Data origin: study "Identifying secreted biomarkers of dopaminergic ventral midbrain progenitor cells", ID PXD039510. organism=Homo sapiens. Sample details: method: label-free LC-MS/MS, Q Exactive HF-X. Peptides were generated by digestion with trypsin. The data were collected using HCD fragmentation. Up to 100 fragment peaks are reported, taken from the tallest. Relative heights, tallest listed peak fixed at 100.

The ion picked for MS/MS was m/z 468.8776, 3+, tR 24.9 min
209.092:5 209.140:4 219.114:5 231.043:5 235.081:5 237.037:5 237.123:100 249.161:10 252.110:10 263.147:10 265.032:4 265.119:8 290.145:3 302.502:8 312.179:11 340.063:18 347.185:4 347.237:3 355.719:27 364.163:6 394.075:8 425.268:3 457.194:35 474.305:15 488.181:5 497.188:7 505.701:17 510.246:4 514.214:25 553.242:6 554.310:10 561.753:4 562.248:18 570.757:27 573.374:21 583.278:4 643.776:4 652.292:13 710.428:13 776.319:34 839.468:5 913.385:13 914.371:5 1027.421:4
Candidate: TYLNHC[+119.0041]ELHR, probability 0.90
Formula: C58H89N19O18S2 | Error: +2.5 ppm | Matched intensity: 61% | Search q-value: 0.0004 | Source protein: Follistatin-related protein 1 (FSTL1, Q12841) | Organism: Homo sapiens | Measured neutral mass: 1403.611 Da | Order not shown by the fragments: H9-R10
Identified fragments: 312.179 is y_2, 425.268 is y_3, 554.310 is y_4, 776.319 is y_5, 913.385 is y_6, 457.194 is y_6²⁺, 1027.421 is y_7, 514.214 is y_7²⁺, 570.757 is y_8²⁺, 652.292 is y_9²⁺, 265.119 is b_2, 505.701 is y_7-NH3²⁺, 561.753 is y_8-H2O²⁺, 562.248 is y_8-NH3²⁺, 643.776 is y_9-NH3²⁺, 237.123 is a_2, 252.110 is int NH